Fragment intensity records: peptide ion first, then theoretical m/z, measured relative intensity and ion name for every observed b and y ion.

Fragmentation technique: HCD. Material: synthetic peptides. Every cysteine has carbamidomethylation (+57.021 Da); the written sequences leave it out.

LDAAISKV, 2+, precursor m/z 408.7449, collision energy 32
118.086/17.0% y1, 229.118/100.0% b2,
246.181/55.0% y2, 300.155/31.0% b3,
333.213/87.0% y3, 371.193/24.0% b4,
446.297/34.0% y4, 517.334/23.0% y5,
588.372/37.0% y6, 703.398/41.0% y7

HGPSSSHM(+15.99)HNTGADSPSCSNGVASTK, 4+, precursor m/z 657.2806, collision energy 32
147.113/10.0% y1, 195.088/31.0% b2,
248.160/15.0% y2, 335.193/25.0% y3,
345.651/3.0% b7 2+, 379.172/2.0% b4,
397.165/2.0% b11 3+, 406.230/46.0% y4,
416.172/8.0% b12 3+, 439.851/4.0% b13 3+,
462.216/11.0% y9 2+, 478.193/36.0% b14 3+,
487.698/7.0% b9 2+, 505.298/9.0% y5,
507.204/37.0% b15 3+, 539.555/14.0% b16 3+,
544.720/15.0% b10 2+, 553.237/4.0% b6,
554.259/62.0% y11 2+, 562.320/44.0% y6,
568.566/9.0% b17 3+, 595.244/14.0% b11 2+,
597.775/4.0% y12 2+, 623.755/15.0% b12 2+,
659.273/23.0% b13 2+, 676.362/31.0% y7,
690.295/7.0% b7, 707.941/11.0% b21 3+,
716.787/83.0% b14 2+, 760.303/100.0% b15 2+,
763.394/69.0% y8, 808.829/3.0% b16 2+,
811.345/7.0% y24 3+, 837.331/9.0% b8,
852.345/13.0% b17 2+, 923.425/53.0% y9,
974.390/5.0% b9, 1010.457/42.0% y10,
1061.409/3.0% b21 2+, 1107.510/16.0% y11

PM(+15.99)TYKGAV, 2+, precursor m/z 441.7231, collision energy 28
118.086/74.0% y1, 189.123/38.0% y2,
245.095/94.0% b2, 246.145/9.0% y3,
346.143/12.0% b3, 347.665/11.0% b6 2+,
374.240/49.0% y4, 383.184/59.0% b7 2+,
393.197/18.0% y7 2+, 509.206/13.0% b4,
537.303/29.0% y5, 637.301/13.0% b5,
638.351/100.0% y6, 694.323/9.0% b6,
765.360/11.0% b7, 785.386/75.0% y7

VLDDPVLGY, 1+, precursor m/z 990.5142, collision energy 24
352.187/2.0% y3, 443.214/9.0% b4,
540.266/17.0% b5, 548.308/41.0% y5,
639.335/59.0% b6, 663.335/7.0% y6,
752.419/100.0% b7, 778.362/3.0% y7,
809.440/39.0% b8

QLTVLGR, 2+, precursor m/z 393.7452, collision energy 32
175.119/20.0% y1, 232.140/32.0% y2,
242.150/5.0% b2, 345.224/78.0% y3,
444.293/36.0% y4, 545.341/100.0% y5,
658.425/9.0% y6

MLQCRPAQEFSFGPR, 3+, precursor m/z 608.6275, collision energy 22
245.132/23.0% b2, 329.193/5.0% y3,
345.165/2.0% b5 2+, 355.685/1.0% y6 2+,
373.190/7.0% b3, 429.210/2.0% b7 2+,
476.262/6.0% y4, 493.239/7.0% b8 2+,
557.760/10.0% b9 2+, 563.294/12.0% y5,
568.280/4.0% y10 2+, 631.294/4.0% b10 2+,
646.331/7.0% y11 2+, 674.810/2.0% b11 2+,
689.322/2.0% b5, 710.362/9.0% y6,
726.346/40.0% y12 2+, 790.375/100.0% y13 2+,
839.405/7.0% y7, 846.917/21.0% y14 2+,
857.412/2.0% b7, 967.463/1.0% y8,
1135.553/1.0% y10

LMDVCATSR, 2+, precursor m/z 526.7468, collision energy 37
175.119/13.0% y1, 245.132/14.0% b2,
262.151/4.0% y2, 297.637/1.0% y5 2+,
360.159/22.0% b3, 363.199/8.0% y3,
434.236/19.0% y4, 594.266/53.0% y5,
693.335/46.0% y6, 791.343/5.0% b7,
808.362/100.0% y7, 939.402/26.0% y8

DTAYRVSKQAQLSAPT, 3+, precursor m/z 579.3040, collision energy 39
120.066/2.0% y1, 217.082/13.0% b2,
217.118/100.0% y2, 288.119/5.0% b3,
288.155/2.0% y3, 451.182/1.0% b4,
525.272/5.0% b9 2+, 560.791/6.0% b10 2+,
607.283/12.0% b5, 624.820/2.0% b11 2+,
706.352/7.0% b6, 793.384/11.0% b7,
921.479/7.0% b8, 1049.537/3.0% b9,
1120.575/3.0% b10, 1248.633/1.0% b11

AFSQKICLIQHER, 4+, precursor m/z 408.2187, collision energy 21
175.119/2.0% y1, 219.113/8.0% b2,
399.557/2.0% y9 3+, 441.220/4.0% y3,
442.243/2.0% y10 3+, 471.254/100.0% y11 3+,
478.243/4.0% y7 2+, 520.277/20.0% y12 3+,
534.785/5.0% y8 2+, 569.279/7.0% y4,
598.832/14.0% y9 2+, 682.363/2.0% y5,
706.377/1.0% y11 2+

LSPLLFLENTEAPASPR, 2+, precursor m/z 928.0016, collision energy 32
175.119/2.0% y1, 201.123/4.0% b2,
272.172/15.0% y2, 298.176/21.0% b3,
359.204/9.0% y3, 411.260/27.0% b4,
430.241/2.0% y4, 524.344/15.0% b5,
527.294/65.0% y5, 598.331/36.0% y6,
671.413/14.0% b6, 727.373/19.0% y7,
784.497/5.0% b7, 827.944/13.0% y15 2+,
828.421/24.0% y8, 913.539/3.0% b8,
942.464/50.0% y9, 1071.506/76.0% y10,
1184.591/75.0% y11, 1331.659/100.0% y12,
1444.743/30.0% y13, 1557.827/5.0% y14,
1654.880/3.0% y15

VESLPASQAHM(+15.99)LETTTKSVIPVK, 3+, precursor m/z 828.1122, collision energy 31
147.113/12.0% y1, 229.118/54.0% b2,
246.181/3.0% y2, 316.150/57.0% b3,
343.234/55.0% y3, 456.318/8.0% y4,
537.332/4.0% y10 2+, 642.419/6.0% y6,
800.442/11.0% y14 2+, 835.961/3.0% y15 2+,
943.506/12.0% y17 2+, 979.025/6.0% y18 2+,
1027.551/100.0% y19 2+, 1073.656/5.0% y10,
1084.093/5.0% y20 2+, 1127.609/25.0% y21 2+,
1202.699/3.0% y11, 1315.783/4.0% y12,
1510.721/3.0% b14, 1599.877/3.0% y14